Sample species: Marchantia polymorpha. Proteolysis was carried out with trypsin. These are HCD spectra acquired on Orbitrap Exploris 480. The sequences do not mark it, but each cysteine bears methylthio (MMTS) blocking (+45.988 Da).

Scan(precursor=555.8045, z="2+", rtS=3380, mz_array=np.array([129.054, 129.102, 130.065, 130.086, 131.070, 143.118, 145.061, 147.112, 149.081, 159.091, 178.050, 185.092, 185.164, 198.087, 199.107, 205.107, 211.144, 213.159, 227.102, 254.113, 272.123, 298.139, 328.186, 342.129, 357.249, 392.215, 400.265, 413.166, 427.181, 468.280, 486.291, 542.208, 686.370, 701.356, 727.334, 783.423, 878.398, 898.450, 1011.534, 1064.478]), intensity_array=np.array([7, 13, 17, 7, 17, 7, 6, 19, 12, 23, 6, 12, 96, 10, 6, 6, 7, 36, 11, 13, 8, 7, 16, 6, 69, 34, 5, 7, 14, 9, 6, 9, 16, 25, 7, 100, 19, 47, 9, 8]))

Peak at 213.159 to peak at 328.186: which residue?
Gap: 115.027 | Match: aspartate (D) | Residue mass: 115.027

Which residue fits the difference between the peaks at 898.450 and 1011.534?
It works out to 113.084, which fits leucine or isoleucine (L/I) (residue mass 113.084).

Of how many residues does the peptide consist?
Length: 10 residues.

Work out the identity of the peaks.
mz,ion
147.112,y1 +K
357.249,y3 +PL
486.291,y4 +E
686.370,y6 +EA
783.423,y7 +P
392.215,y7(2+)
898.450,y8 +D
1011.534,y9 +L
213.159,b2 +VL
328.186,b3 +D
129.102,y1-H2O
130.086,y1-NH3
468.280,y4-H2O
185.164,a2
199.107,internal PE-CO
211.144,internal PL
227.102,internal PE
298.139,internal PEA
342.129,internal DPE
413.166,internal DPEA
427.181,internal PEAE

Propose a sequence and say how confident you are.
VLDPEAEPLK
Estimated confidence: 99%

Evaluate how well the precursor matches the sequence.
Against the calculated m/z of 555.8057, the error is -2.2 ppm.

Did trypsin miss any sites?
Zero missed sites.

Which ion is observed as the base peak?
m/z 783.423, ion y7, the last 7 residues (PEAEPLK), charge 1+.

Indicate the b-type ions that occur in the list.
b2 and b3.